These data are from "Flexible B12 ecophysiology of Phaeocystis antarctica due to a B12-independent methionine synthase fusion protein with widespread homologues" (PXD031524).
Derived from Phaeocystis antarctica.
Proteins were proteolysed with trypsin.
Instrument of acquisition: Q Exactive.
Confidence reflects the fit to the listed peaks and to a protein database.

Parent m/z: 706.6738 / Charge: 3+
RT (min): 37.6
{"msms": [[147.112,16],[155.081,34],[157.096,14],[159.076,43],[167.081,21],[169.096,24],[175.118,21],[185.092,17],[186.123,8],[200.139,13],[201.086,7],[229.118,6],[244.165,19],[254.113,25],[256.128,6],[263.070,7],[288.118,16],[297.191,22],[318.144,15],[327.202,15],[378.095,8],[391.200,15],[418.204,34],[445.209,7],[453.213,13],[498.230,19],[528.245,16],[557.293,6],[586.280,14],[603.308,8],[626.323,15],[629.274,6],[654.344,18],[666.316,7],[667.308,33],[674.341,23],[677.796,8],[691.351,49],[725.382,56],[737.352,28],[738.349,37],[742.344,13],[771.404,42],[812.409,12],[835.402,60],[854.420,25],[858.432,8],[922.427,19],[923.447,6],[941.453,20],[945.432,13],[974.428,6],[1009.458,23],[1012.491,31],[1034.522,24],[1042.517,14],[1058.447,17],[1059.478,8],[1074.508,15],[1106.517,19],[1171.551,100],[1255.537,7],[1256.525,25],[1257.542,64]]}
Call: SAEPAKVEEAPSSPAFEM[+15.9949]PK (confident)
Mods: oxidation on M18
Molecular formula: C92H144N22O33S
Monoisotopic mass: 2116.9987 Da
Mass error: +0.4 ppm
Matched intensity: 41%
Residues whose order the peaks leave open: S1-A2, P4-E8, F16-E17
Fragment annotation:
147.11 → y1
159.08 → b2
244.17 → y2
256.13 → internal-APS
288.12 → b3
297.19 → internal-PAK
327.20 → y3-CH4SO
391.20 → y3
418.20 → y7^2+
445.21 → internal-PAFE
603.31 → y5-CH4SO
654.34 → internal-PAKVEE
667.31 → y5
738.35 → y6
771.40 → y7-CH4SO
812.41 → b8
835.40 → y7
858.43 → y8-CH4SO
922.43 → y8
923.45 → b9-H2O
941.45 → b9
1009.46 → y9
1012.49 → b10
1042.52 → y10-CH4SO
1106.52 → y10